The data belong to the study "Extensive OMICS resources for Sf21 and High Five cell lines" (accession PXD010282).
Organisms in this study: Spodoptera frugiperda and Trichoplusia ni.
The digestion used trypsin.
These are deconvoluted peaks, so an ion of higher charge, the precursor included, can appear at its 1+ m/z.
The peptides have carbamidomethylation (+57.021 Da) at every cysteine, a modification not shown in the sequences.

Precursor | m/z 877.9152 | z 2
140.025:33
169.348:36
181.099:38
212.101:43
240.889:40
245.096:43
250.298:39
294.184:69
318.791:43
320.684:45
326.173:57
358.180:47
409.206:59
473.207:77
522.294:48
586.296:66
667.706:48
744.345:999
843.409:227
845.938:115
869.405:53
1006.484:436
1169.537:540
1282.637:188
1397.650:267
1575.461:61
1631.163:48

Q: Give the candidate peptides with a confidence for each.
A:
1. M[Oxidation]PIDLYYVPGSAPCR [0.99]

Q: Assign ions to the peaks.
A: 744.345 = y7, 843.409 = y8 +V, 1006.484 = y9 +Y, 1169.537 = y10 +Y, 1282.637 = y11 +L, 1397.650 = y12 +D, 245.096 = b2 +M[Oxidation]P, 358.180 = b3 +I, 473.207 = b4 +D, 586.296 = b5 +L, 181.099 = b2-CH4SO, 409.206 = b4-CH4SO, 522.294 = b5-CH4SO, 869.405 = precursor-NH3++, 326.173 = int(PID)